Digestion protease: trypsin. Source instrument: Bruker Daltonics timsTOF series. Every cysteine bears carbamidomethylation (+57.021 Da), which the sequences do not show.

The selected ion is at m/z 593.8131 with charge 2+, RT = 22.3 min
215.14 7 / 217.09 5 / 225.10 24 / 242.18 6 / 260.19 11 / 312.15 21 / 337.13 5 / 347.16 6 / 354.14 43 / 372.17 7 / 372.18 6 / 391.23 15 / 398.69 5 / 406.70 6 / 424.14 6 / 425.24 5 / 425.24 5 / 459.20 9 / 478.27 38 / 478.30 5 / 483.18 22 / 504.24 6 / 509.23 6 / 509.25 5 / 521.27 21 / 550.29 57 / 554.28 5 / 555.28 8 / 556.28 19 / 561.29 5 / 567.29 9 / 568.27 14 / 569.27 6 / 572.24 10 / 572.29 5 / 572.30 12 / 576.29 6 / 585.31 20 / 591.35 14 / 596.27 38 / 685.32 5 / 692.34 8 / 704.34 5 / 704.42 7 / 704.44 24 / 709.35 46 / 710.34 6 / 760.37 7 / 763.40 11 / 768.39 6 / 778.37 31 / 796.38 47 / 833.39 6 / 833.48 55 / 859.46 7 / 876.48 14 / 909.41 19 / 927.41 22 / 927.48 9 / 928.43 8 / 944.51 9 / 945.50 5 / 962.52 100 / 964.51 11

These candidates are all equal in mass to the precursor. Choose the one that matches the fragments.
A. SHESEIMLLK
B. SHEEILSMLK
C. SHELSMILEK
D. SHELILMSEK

SHEEILSMLK (B). b and y ions matched in the spectrum: 7 for A, 16 for B, 5 for C and 5 for D.

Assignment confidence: strong, 90%
Ion assignments: 225.10 -> b2, 260.19 -> y2, 354.14 -> b3, 391.23 -> y3, 398.69 -> b7^2, 478.27 -> y4, 483.18 -> b4, 509.23 -> internal-HEEI, 550.29 -> y9^2, 568.27 -> a5, 591.35 -> y5, 596.27 -> b5, 704.44 -> y6, 709.35 -> b6, 778.37 -> b7-H2O, 796.38 -> b7, 833.48 -> y7, 909.41 -> b8-H2O, 927.41 -> b8, 944.51 -> y8-H2O, 945.50 -> y8-NH3, 962.52 -> y8